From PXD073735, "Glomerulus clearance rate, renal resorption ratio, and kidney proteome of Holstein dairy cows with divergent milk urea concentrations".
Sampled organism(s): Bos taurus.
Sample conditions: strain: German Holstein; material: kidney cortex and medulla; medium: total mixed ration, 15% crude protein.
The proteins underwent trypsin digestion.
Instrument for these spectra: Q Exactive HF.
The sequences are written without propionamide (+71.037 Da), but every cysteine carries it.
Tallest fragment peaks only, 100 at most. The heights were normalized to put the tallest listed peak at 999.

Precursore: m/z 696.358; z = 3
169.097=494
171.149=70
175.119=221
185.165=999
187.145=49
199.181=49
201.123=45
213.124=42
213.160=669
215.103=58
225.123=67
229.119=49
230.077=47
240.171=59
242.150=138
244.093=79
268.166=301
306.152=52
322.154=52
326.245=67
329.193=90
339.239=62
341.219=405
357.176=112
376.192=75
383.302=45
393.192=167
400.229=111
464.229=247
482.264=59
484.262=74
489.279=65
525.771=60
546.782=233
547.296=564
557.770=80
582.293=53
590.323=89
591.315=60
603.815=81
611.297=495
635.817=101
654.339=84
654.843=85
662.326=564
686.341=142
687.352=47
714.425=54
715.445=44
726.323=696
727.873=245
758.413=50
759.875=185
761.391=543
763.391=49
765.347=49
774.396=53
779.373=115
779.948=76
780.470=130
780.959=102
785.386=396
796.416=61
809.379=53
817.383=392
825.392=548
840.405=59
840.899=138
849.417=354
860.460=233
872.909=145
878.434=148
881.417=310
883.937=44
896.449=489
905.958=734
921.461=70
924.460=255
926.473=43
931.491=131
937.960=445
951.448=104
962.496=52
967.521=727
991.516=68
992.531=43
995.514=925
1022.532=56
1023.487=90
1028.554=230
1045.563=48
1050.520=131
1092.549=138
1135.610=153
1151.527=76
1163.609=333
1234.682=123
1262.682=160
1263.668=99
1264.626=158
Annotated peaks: nothing assigned
Match: not identified